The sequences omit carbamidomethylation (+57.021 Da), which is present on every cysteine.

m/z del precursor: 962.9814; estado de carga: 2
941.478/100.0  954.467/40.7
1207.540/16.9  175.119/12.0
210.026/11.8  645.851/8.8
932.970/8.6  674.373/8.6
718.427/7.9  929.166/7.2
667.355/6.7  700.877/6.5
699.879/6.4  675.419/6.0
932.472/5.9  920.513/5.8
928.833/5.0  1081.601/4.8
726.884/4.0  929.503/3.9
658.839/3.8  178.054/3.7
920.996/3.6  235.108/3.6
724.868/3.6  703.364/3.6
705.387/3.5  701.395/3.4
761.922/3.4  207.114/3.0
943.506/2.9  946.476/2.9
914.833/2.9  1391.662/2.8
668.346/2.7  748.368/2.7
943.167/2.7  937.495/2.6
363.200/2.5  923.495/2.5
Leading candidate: SFLEDRWSADIAK(+43.01)STR, probability 90%
Formula: C83H129N25O28
Theoretical neutral mass: 1923.9439 Da
Bond coverage: 8 of 15
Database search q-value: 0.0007
Precursor neutral mass: 1923.948 Da
Stretches of unproven order: S1-F2, L3-E4, W7-D10, I11-A12, S14-T15
Identified fragments:
mz,ion
175.119,y1
207.114,a2
235.108,b2
363.200,y3
658.839,y11-17^2
667.355,y11^2
701.395,y6-17
718.427,y6
724.868,y12^2
748.368,b6
954.467,precursor-17^2
1207.540,b10
1391.662,b12

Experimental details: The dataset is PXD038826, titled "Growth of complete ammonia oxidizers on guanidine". Origin (species): Candidatus Nitrospira inopinata. enzyme=trypsin. Instrument: Q Exactive HF (fragmentation by HCD).